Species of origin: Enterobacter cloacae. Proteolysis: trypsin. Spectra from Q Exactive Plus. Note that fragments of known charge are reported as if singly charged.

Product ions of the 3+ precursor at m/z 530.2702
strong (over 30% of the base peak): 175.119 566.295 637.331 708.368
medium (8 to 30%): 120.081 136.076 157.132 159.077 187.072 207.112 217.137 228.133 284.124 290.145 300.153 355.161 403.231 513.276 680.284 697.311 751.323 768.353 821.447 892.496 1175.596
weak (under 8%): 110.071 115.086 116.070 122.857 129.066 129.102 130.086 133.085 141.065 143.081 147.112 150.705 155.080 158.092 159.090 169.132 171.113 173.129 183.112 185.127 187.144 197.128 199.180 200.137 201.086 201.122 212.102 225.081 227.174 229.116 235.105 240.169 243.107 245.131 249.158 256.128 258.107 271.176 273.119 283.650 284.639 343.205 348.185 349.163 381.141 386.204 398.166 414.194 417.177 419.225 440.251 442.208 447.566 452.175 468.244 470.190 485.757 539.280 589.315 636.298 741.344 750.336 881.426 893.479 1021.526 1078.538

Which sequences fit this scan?
DALNPGEALAAYIDR
Est. probability: 99%
Runners-up: none

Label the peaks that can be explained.
115.086 AA-CO internal
136.076 Y immonium
143.081 AA internal
155.080 PG internal
157.132 AL-CO internal
158.092 y1-NH3
159.077 a2
175.119 y1
185.127 AL internal
187.072 b2
200.137 LN-CO internal
201.086 EA internal
201.122 ID-CO internal
207.112 AY-CO internal
212.102 NP internal
228.133 LN internal
229.116 ID internal
235.105 AY internal
258.107 GEA internal
273.119 y2-NH3
283.650 y4++
284.124 PGE internal
290.145 y2
300.153 b3
355.161 PGEA internal
386.204 y3-NH3
398.166 NPGE internal
403.231 y3
414.194 b4
419.225 LAAY internal
468.244 PGEAL internal
539.280 PGEALA internal
566.295 y4
637.331 y5
680.284 b7-NH3
697.311 b7
708.368 y6
750.336 b8-H2O
751.323 b8-NH3
768.353 b8
821.447 y7
881.426 b9
892.496 y8
1021.526 y9
1078.538 y10
1175.596 y11

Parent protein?
DUF1795 domain-containing protein (DN595_20355, A0AB37VD49), residues 44 to 58 (not unique: other genes encoding it, 1).